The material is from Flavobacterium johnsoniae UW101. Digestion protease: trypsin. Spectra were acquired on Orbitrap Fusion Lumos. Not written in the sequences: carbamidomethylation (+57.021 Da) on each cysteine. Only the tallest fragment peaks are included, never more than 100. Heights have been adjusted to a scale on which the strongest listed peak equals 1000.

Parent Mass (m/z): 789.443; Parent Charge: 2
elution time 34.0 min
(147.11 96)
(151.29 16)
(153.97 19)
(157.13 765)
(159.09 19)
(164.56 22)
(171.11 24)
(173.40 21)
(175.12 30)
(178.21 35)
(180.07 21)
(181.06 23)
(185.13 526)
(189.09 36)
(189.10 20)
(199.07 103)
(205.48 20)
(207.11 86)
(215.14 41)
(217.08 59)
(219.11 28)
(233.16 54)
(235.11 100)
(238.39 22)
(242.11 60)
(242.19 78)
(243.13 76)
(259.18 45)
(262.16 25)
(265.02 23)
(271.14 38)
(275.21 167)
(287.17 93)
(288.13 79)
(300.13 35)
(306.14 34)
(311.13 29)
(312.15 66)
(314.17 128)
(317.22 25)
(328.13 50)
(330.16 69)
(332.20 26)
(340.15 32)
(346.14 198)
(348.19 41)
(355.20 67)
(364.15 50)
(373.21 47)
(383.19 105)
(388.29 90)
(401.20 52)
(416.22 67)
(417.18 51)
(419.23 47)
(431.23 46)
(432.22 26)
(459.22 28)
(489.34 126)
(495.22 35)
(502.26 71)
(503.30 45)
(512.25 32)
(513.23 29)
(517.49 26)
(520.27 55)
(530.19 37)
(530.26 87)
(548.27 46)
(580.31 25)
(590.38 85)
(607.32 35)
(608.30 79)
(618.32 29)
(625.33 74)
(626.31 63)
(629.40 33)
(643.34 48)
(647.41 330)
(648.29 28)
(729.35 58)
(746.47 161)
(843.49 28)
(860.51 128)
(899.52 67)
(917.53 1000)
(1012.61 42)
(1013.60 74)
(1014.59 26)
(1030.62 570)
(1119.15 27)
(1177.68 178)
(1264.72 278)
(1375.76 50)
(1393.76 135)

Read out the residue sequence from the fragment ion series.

Charge 2+ and m/z 789.443 put the neutral mass of the precursor at 1576.871 Da.

y ions read from the C-terminal end; the starting point is water plus a proton (19.018):
y1 147.11: +128.09 = K
y2 275.21: +128.10 = K
y3 388.29: +113.08 = L/I
y4 489.34: +101.05 = T
y5 590.38: +101.04 = T
y6 647.41: +57.03 = G
y7 746.47: +99.06 = V
y8 860.51: +114.04 = N
y9 917.53: +57.02 = G
y10 1030.62: +113.09 = L/I
y11 1177.68: +147.06 = F
y12 1264.72: +87.04 = S
y13 1393.76: +129.04 = E
Subtracting the last y ion from MH+: 184.12 = a gap consistent with A + L/I

The b-ion series, read from the N-terminus, with a start of 1.007 (one proton):
b2 185.13: +184.12 = a gap consistent with A + L/I
b3 314.17: +129.04 = E
b4 401.20: +87.03 = S
b5 548.27: +147.07 = F

Partial sequence: <184.12>ESFLGNVGTTLKK. Read L as L or I.

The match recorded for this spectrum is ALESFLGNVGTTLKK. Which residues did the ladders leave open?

AL accounts for the 184.12 gap (calc. 184.121).
The peptide's calculated mass is 1576.882 Da.

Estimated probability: 99%
Fragment assignments: 147.11 y1, 157.13 a2, 171.11 internal LG, 185.13 b2, 189.09 internal ES-CO, 199.07 internal ES-H2O, 207.11 internal SF-CO, 215.14 internal TL, 217.08 internal ES, 235.11 internal SF, 242.19 internal LK, 243.13 internal LE, 271.14 internal GNV, 275.21 y2, 312.15 internal LES-H2O, 314.17 b3, 330.16 internal LES, 346.14 internal ESF-H2O, 348.19 internal SFL, 364.15 internal ESF, 373.21 a4, 383.19 b4-H2O, 388.29 y3, 401.20 b4, 432.22 internal FLGN, 489.34 y4, 520.27 a5, 530.26 b5-H2O, 548.27 b5, 590.38 y5, 629.40 y6-H2O, 643.34 b6-H2O, 647.41 y6, 746.47 y7, 843.49 y8-NH3, 860.51 y8, 899.52 y9-H2O, 917.53 y9, 1012.61 y10-H2O, 1013.60 y10-NH3, 1030.62 y10, 1177.68 y11, 1264.72 y12, 1375.76 y13-H2O, 1393.76 y13